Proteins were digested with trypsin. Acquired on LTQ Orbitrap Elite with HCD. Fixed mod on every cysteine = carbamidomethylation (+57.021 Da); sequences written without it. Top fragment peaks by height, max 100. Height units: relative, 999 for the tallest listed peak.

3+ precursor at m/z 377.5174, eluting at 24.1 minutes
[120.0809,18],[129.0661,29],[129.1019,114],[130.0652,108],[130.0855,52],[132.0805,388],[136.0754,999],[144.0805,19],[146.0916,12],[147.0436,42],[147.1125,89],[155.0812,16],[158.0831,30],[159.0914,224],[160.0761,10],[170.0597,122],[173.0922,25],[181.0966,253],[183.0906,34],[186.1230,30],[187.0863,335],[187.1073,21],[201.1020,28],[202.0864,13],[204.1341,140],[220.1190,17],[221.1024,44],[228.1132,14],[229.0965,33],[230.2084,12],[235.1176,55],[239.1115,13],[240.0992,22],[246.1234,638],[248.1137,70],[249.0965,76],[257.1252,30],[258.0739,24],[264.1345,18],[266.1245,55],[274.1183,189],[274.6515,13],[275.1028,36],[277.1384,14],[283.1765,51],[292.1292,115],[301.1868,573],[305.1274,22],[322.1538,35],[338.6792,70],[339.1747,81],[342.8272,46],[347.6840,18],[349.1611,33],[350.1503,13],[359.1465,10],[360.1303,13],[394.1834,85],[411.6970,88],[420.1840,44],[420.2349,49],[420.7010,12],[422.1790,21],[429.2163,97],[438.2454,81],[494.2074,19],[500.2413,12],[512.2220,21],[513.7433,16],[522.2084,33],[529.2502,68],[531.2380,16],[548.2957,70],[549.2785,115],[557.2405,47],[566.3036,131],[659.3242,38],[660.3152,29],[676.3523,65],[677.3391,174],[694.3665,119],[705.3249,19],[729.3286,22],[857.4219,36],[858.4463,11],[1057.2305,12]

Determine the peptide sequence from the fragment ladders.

Charge 3+ and m/z 377.5174 put the neutral mass of the precursor at 1129.530 Da.

Stepping through the y ions from the C-terminus, beginning from water plus a proton (19.018):
y1 147.1125: +128.0947 = K
y2 204.1341: +57.0216 = G
y3 301.1868: +97.0527 = P
y4 438.2454: +137.0586 = H
y5 566.3036: +128.0582 = Q
y6 694.3665: +128.0629 = Q
y7 857.4219: +163.0554 = Y
What remains between the final y ion and the whole peptide (MH+)? 273.12 = perhaps C(+57.02) + L/I, or S + W (order unknown)

Putting the steps together: <gap 273.12>YQQHPGK. This is not a full sequence.

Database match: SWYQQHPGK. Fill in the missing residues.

SW weighs 273.111, for the gap of 273.12.
Total: 1129.530 Da calculated, 1129.530 Da from the precursor.

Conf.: 0.99
Marked peaks: 147.1125 is y1, 204.1341 is y2, 301.1868 is y3, 438.2454 is y4, 566.3036 is y5, 694.3665 is y6, 347.6840 is y6²⁺, 857.4219 is y7, 429.2163 is y7²⁺, 274.1183 is b2, 129.1019 is y1-H2O, 130.0855 is y1-NH3, 186.1230 is y2-H2O, 187.1073 is y2-NH3, 283.1765 is y3-H2O, 420.2349 is y4-H2O, 549.2785 is y5-NH3, 677.3391 is y6-NH3, 339.1747 is y6-NH3²⁺, 420.7010 is y7-NH3²⁺, 513.7433 is y8-NH3²⁺, 246.1234 is a2, 155.0812 is internal PG, 235.1176 is internal HP, 257.1252 is internal QQ, 264.1345 is internal YQ-CO, 266.1245 is internal QH, 292.1292 is internal YQ, 322.1538 is internal WY-CO, 350.1503 is internal WY, 394.1834 is internal QQH, 420.1840 is internal YQQ, 136.0754 is imm Y, 159.0914 is imm W